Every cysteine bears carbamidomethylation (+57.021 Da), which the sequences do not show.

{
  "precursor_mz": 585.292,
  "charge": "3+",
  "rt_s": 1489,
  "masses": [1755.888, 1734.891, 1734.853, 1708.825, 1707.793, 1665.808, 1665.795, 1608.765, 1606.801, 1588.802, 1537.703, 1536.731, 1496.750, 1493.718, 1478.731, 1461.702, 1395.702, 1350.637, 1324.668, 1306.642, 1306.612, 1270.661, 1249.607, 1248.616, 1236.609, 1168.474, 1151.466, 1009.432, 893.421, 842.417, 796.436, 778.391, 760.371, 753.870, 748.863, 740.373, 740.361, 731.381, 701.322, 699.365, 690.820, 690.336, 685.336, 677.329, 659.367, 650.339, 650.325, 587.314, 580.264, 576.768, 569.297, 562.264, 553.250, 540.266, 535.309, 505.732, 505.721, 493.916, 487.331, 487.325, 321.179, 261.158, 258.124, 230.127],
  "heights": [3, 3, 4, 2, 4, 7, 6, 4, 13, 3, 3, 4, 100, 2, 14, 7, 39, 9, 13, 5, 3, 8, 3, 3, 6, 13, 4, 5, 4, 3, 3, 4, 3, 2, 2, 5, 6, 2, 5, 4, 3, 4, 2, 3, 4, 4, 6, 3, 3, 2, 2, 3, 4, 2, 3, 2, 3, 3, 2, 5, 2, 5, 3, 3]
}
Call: AWTAEENRHGDLLNK
Confidence in the match: firm
PTMs: none
Matched intensity: 52%
Precursor neutral mass: 1752.854 Da
Order taken from the database: A1-W2, E5-R8, N14-K15
What each peak is:
261.158  y2
487.325  y4
659.367  y6
796.436  y7
1324.668  y11
1395.702  y12
1496.750  y13
258.124  b2
576.768  b10(2+)
690.820  b12(2+)
1493.718  b13
1306.642  y11-H2O
1478.731  y13-H2O
740.361  y13-NH3(2+)
1665.795  y14-NH3
230.127  a2

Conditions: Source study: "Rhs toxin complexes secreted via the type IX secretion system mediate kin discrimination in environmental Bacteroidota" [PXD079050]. The sample analysed here came from Chryseobacterium nematophagum. Conditions of this sample: material: culture supernatant (secreted proteins); time: overnight culture; extract: TCA precipitation. Enzymatic digestion was performed using trypsin. Spectrometer: timsTOF HT.